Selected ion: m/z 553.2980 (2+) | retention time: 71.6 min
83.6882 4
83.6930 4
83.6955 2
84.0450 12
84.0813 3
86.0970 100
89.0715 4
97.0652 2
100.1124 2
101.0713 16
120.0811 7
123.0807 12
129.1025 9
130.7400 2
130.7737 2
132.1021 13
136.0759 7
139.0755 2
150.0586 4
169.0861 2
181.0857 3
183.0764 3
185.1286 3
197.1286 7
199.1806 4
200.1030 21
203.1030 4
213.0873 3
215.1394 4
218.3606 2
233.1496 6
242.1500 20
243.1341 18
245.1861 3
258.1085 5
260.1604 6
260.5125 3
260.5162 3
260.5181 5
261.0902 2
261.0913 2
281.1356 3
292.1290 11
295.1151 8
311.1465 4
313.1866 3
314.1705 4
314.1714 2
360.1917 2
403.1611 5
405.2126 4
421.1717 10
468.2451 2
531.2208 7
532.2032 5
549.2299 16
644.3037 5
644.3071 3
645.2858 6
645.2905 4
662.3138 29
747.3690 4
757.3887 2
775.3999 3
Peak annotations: y1 (132.1021), y2 (260.1604), b2 (258.1085), b3 (421.1717), b4 (549.2299), b5 (662.3138), b6 (775.3999), y2-H2O (242.1500), y2-NH3 (243.1341), y3-H2O (313.1866), y3-NH3 (314.1714), b3-H2O (403.1611), b4-H2O (531.2208), b4-NH3 (532.2032), b5-H2O (644.3037), b5-NH3 (645.2858), b6-H2O (757.3887), a1 (101.0713), internal IA (185.1286), internal AQ (200.1030), internal YQ (292.1290), internal YQI (405.2126), immonium E-H2O (84.0450), immonium L/I (86.0970), immonium Y (136.0759)
Call: QEYQIIAQI 99%
PTMs: none; Formula: C50H80N12O16; Calculated mass: 1104.5815 Da; Matched intensity: 68%; Residues the ladder does not order: Q1-E2

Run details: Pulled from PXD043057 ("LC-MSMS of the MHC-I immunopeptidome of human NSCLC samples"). The biological material was derived from Homo sapiens. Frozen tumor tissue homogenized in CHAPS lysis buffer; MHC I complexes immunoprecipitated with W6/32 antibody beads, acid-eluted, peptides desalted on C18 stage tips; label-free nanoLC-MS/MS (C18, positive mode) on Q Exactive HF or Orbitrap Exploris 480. Sample details: material: lung tumor tissue; clinical group: non-small cell lung carcinoma; extract: MHC class I immunoprecipitation (W6/32), eluted peptides. Enzyme: none (no digestion step).